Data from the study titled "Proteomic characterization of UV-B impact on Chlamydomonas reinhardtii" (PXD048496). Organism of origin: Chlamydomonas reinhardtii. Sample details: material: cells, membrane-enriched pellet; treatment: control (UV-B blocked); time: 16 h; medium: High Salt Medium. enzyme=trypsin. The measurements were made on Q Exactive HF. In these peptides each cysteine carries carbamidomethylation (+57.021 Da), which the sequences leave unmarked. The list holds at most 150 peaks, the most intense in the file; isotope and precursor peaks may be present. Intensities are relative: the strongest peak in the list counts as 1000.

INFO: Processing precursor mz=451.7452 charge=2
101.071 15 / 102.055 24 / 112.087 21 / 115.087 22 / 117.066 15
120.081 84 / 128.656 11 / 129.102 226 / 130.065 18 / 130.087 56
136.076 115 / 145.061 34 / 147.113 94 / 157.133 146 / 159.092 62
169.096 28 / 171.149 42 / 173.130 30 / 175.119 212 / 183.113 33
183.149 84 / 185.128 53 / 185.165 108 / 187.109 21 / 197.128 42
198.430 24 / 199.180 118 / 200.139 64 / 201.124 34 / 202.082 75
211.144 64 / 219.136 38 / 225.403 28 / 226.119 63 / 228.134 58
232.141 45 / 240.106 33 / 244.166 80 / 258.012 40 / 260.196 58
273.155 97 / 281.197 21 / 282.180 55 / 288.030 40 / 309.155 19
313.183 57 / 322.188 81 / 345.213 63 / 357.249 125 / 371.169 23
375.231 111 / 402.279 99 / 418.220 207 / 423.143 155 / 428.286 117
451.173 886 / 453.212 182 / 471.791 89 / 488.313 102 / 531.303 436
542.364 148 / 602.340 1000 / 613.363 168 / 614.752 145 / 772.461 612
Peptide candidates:
#1 SGGVALWGR (99%)
Chemical formula: C40H63N13O11 | Precursor mass error: -1.3 ppm | Backbone bonds with an ion: 7 of 8 | Precursor neutral mass: 901.476 Da | Order not fixed by the main ion series: S1-G2
Fragment matches: 175.119 (y1+) | 232.141 (y2+) | 418.220 (y3+) | 531.303 (y4+) | 602.340 (y5+) | 145.061 (b2+) | 202.082 (b3+) | 117.066 (a2+) | 228.134 (GVA internal) | 112.087 (imm. R-NH3) | 159.092 (imm. W)